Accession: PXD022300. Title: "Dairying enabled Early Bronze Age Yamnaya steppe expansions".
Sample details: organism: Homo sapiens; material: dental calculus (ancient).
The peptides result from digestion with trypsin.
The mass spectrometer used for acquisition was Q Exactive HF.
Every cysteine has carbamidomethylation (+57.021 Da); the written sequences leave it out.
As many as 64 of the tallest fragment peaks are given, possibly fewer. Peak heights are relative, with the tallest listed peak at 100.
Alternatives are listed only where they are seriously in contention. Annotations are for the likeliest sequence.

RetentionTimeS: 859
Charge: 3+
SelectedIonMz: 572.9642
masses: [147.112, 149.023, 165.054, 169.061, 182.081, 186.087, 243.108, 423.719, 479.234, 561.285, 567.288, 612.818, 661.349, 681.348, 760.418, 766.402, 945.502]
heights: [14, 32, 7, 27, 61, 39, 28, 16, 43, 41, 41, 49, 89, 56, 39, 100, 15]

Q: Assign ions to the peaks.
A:
y1	147.11
b2-NH3	169.06
b2	186.09
b3	243.11
b10++	479.23
parent-NH3+++	567.29
y12++	612.82
y6	661.35
y13++	681.35
y7	760.42
y15++	766.40
y9	945.50

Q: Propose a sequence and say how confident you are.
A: GQGIHHAAGQVGKEAEK - confident

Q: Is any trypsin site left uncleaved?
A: Uncut after K13; total 1.

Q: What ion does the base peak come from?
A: m/z 766.402: y15++, the last 15 residues (GIHHAAGQVGKEAEK), charge 2+.